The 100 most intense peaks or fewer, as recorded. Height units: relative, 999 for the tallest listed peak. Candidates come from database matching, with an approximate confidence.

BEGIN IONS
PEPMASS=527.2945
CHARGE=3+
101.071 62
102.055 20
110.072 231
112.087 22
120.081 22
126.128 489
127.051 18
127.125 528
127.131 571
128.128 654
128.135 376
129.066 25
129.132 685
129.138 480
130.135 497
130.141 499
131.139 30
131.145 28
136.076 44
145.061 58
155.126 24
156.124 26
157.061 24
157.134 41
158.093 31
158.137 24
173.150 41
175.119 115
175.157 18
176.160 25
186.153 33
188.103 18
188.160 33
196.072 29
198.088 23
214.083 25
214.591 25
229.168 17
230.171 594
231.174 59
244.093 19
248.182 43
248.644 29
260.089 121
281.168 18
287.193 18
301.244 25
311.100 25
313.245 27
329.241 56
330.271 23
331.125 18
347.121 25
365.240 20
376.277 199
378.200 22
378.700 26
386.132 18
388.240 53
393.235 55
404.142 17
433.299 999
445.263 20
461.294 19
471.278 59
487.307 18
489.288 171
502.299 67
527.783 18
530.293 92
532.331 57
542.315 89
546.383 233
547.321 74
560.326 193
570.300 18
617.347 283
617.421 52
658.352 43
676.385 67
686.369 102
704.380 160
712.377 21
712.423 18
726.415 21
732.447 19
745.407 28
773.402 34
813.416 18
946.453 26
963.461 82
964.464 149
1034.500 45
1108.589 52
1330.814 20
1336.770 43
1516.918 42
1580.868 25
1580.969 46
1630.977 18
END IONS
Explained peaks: int AG-CO 101.071 | reporter ion 126.128 | int GS-H2O 127.051 | reporter ion 127.125 | reporter ion 127.131 | reporter ion 128.128 | reporter ion 128.135 | int AG 129.066 | reporter ion 129.132 | reporter ion 129.138 | reporter ion 130.135 | reporter ion 130.141 | reporter ion 131.139 | reporter ion 131.145 | int GS 145.061 | whole tag 230.171 | whole tag M+1 231.174 | int GDA 244.093 | int SGD 260.089 | b1 287.193 | int SGDA 331.125 | int SSGD 347.121 | y1 376.277 | b2 388.240 | y2 433.299 | a3 461.294 | b3-H2O 471.278 | b3 489.288 | a4 532.331 | b4-H2O 542.315 | y3 546.383 | b4 560.326 | b5 617.347 | y4 617.421 | a6 676.385 | b6-H2O 686.369 | b6 704.380 | y5 732.447 | b7-H2O 773.402 | b9 963.461 | b10 1034.500
Possible peptides: {"[+229.1629]-GTTAGSSGDALGK[+229.1629]": 0.99}
Modifications: a TMT 6/10/11-plex tag on the N-terminus and a TMT 6/10/11-plex tag on K13; Formula: C60[13C]8H116N16[15N]2O24; Theoretical neutral mass: 1578.8619 Da; Precursor error: -0.1 ppm; Intensity explained: 80%; Backbone bonds with an ion: 11 of 12; From protein: Transcription factor E2-alpha (TCF3, P15923); Residues: 322-334; Organism: Homo sapiens; Precursor neutral mass: 1578.862 Da

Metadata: Sample organism: Homo sapiens. Sample conditions: strain: iPSC line with NKX2-1 GFP and SFTPC tdTomato reporters; material: iPSC-derived alveolar epithelial type 2 cells; genotype: doxycycline-inducible KRAS G12D in AAVS1; extract: whole proteome; tmt mix: doxycycline vs vehicle. Proteins were digested with trypsin. The instrument used was Q Exactive HF-X. Peaks come from MaxQuant's processed lists, in which most multiply charged fragments are given as 1+.